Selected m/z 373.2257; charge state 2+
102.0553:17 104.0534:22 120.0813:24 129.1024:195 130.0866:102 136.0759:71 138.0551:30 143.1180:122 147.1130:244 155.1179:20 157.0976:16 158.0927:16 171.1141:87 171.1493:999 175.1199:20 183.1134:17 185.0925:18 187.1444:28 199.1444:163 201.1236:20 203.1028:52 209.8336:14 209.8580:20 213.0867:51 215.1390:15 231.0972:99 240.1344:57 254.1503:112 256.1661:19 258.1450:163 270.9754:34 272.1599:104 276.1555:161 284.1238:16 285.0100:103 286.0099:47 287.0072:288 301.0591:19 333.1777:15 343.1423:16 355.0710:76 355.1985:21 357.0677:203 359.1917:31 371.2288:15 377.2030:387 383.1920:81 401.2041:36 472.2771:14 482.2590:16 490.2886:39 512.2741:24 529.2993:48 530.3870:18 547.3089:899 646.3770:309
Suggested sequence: VVGITEK
P(correct): 50%
Other contenders: VVGLTEK (50%)
Mass alone cannot separate the I and L versions.
Annotation, assuming the first:
171.1493 → a2
547.3089 → y5
377.2030 → y3
646.3770 → y6
147.1130 → y1
129.1024 → y1-H2O
199.1444 → b2
258.1450 → y2-H2O
276.1555 → y2
143.1180 → int. GI-CO
254.1503 → int. GIT-H2O
272.1599 → int. GIT
130.0866 → y1-NH3
231.0972 → int. TE
171.1141 → int. GI
203.1028 → int. TE-CO
213.0867 → int. TE-H2O
529.2993 → y5-H2O
490.2886 → y4
401.2041 → int. GITE
359.1917 → y3-H2O
187.1444 → int. IT-CO
256.1661 → b3
102.0553 → immonium E
157.0976 → int. VG
215.1390 → int. IT
371.2288 → int. VGIT
472.2771 → y4-H2O

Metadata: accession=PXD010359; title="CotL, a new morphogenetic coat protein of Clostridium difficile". The sample was sourced from Clostridioides difficile 630. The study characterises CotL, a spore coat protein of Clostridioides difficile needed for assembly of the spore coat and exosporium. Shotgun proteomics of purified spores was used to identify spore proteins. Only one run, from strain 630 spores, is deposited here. Experimental condition: strain: 630; material: spores; extract: total spore proteins, urea 8 M. For digestion, trypsin was used. Mass spectrometer Q Exactive HF, fragmentation HCD.